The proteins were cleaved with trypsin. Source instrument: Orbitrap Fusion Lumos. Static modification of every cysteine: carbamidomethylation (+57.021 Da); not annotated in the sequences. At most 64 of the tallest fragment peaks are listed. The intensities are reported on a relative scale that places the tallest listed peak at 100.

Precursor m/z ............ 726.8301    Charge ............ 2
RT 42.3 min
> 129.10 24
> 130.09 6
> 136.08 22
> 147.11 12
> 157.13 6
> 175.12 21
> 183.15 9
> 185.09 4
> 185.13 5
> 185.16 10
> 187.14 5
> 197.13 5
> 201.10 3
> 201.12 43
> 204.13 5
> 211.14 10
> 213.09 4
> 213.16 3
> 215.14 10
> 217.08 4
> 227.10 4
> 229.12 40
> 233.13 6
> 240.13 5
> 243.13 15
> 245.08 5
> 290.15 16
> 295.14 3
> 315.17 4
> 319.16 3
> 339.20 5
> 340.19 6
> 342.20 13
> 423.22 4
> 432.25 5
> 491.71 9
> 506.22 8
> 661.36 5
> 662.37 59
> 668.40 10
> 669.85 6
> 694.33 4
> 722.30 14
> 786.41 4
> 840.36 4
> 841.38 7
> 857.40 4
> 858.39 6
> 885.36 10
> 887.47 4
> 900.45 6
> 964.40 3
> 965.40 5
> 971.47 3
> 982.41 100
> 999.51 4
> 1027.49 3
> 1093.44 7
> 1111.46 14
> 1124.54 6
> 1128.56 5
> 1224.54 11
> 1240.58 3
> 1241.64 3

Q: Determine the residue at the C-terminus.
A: R, that is, arginine.

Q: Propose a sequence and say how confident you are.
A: DILEPYSETDN[Deamidated]R
Reliability: firm

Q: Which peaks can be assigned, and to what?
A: 136.08 (imm. Y); 175.12 (y1); 201.12 (a2); 215.14 (internal-LE-CO); 217.08 (internal-SE); 227.10 (internal-EP); 229.12 (b2); 243.13 (internal-LE); 290.15 (y2); 340.19 (internal-LEP); 342.20 (b3); 491.71 (y8++); 506.22 (y4); 722.30 (y6); 885.36 (y7); 964.40 (y8-H2O); 982.41 (y8); 1093.44 (y9-H2O); 1111.46 (y9); 1224.54 (y10)